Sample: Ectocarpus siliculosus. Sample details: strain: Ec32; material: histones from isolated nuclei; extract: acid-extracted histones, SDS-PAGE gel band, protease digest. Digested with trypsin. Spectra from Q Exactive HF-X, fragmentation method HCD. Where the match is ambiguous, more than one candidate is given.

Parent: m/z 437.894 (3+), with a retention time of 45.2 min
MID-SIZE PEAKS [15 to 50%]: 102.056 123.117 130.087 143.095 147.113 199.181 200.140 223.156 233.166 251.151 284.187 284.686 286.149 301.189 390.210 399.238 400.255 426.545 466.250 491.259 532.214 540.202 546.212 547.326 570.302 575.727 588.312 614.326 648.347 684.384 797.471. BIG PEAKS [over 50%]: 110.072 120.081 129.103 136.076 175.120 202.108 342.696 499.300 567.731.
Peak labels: y1 (147.113), y3 (301.189), y4 (400.255), y5 (547.326), y6 (684.384), y6++ (342.696), y7 (797.471), y7++ (399.238), y1-H2O (129.103), y1-NH3 (130.087), E immonium (102.056), H immonium (110.072), F immonium (120.081)
Candidate: NDGEVIHFVGPK
Estimated confidence: 99%
Also possible: none
PTMs: none | From protein: Nascent polypeptide-associated complex subunit beta (Esi_0063_0123, D7G5C4) | Organism: Ectocarpus siliculosus | Measured neutral mass: 1310.660 Da | Stretches of unproven order: N1-V5, G10-P11